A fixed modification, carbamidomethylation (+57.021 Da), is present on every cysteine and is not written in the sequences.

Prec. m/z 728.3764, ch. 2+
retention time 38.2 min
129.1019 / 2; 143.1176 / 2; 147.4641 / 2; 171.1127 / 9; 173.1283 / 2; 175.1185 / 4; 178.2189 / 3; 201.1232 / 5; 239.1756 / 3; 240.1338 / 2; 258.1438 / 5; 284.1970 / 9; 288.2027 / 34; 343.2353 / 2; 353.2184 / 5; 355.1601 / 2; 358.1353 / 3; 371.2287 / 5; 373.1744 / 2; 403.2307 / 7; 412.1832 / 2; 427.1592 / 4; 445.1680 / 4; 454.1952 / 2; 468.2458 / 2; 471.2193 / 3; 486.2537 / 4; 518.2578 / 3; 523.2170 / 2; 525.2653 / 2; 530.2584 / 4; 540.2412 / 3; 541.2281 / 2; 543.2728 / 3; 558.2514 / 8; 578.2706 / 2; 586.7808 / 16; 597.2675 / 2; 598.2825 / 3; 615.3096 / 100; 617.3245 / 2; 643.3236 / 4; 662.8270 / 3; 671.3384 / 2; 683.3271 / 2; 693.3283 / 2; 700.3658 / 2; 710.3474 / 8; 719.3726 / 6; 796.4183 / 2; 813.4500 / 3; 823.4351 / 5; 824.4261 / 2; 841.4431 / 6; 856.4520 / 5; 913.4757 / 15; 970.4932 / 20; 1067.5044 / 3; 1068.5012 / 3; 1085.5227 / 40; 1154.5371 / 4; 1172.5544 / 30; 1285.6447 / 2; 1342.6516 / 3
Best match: LGLSN(+0.98)GGQIPDDLR (confidence 0.99)
Molecular formula: C61H102N18O23; Matched intensity: 87%; Backbone bonds with an ion: 12 of 13; Neutral mass: 1454.738 Da; Stretches of unproven order: Q8-I9
Peak labels: 175.12 y1, 288.20 y2, 403.23 y3, 518.26 y4, 615.31 y5, 856.45 y7, 913.48 y8, 970.49 y9, 1085.52 y10, 1172.55 y11, 586.78 y11^2+, 1285.64 y12, 643.32 y12^2+, 1342.65 y13, 171.11 b2, 284.20 b3, 371.23 b4, 486.25 b5, 543.27 b6, 841.44 b9, 598.28 y5-NH3, 1067.50 y10-H2O, 1068.50 y10-NH3, 1154.54 y11-H2O, 578.27 y11-NH3^2+, 662.83 y13-H2O^2+, 353.22 b4-H2O, 468.25 b5-H2O, 525.27 b6-H2O, 710.35 b8-H2O, 823.44 b9-H2O, 143.12 a2, 343.24 a4, 813.45 a9, 719.37 precursor-H2O^2+, 173.13 internal-LS-CO, 201.12 internal-LS, 240.13 internal-GLS-H2O, 258.14 internal-GLS, 358.14 internal-N(+0.98)GGQ, 373.17 internal-GLSN(+0.98), 824.43 b9-H2O M+1

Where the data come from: The sample: run type: standard; material: synthetic tryptic peptide pool. The spectra come from Orbitrap Fusion ETD, and fragmentation was by HCD. Source: synthetic peptides.